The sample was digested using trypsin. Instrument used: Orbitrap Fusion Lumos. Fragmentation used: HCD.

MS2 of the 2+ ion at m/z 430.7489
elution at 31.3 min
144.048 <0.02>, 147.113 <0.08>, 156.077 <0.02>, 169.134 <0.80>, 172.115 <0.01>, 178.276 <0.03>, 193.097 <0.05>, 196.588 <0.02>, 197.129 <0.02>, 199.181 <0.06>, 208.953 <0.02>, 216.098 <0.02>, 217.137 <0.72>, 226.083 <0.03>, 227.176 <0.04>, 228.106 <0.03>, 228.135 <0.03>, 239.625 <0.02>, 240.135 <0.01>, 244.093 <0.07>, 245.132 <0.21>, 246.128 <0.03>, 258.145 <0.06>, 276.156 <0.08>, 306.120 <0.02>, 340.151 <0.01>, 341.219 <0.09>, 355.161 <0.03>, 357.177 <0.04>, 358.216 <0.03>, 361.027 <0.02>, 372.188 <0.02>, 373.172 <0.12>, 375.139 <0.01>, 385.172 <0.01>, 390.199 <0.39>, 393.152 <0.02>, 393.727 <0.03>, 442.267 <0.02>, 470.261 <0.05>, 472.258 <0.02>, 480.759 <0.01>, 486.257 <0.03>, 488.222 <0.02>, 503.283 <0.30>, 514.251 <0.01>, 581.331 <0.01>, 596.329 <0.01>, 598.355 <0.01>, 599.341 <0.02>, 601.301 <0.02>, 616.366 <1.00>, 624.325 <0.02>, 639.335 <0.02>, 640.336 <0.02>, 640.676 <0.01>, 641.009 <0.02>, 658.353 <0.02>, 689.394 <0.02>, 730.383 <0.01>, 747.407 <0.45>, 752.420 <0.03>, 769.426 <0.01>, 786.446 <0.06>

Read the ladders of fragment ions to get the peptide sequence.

In neutral form, the 2+ precursor at m/z 430.7489 has a mass of 859.483 Da.

y ladder (C-terminus first), start = water + proton (19.018):
y1 147.113: +128.095 = K
y2 276.156: +129.043 = E
y3 390.199: +114.043 = N
y4 503.283: +113.084 = L/I
y5 616.366: +113.083 = L/I
y6 747.407: +131.041 = M
Delta mass, final y ion to intact peptide (MH+): 113.08 = L/I

b ladder from the N-terminus, baseline proton = 1.007:
b2 245.132: +244.125 = tentatively F + P, or L/I + M, order unknown
b3 358.216: +113.084 = L/I

Matched to LMLINEK, 859.484 Da calc. These steps cannot tell L from I.

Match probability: 99%
Explained peaks:
147.113 y1
276.156 y2
390.199 y3
503.283 y4
616.366 y5
747.407 y6
245.132 b2
358.216 b3
258.145 y2-H2O
372.188 y3-H2O
373.172 y3-NH3
486.257 y4-NH3
598.355 y5-H2O
599.341 y5-NH3
730.383 y6-NH3
217.137 a2
199.181 internal-LI-CO
216.098 internal-NE-CO
226.083 internal-NE-H2O
227.176 internal-LI
228.135 internal-IN
244.093 internal-NE
341.219 internal-LIN
357.177 internal-INE
470.261 internal-LINE
472.258 internal-MLIN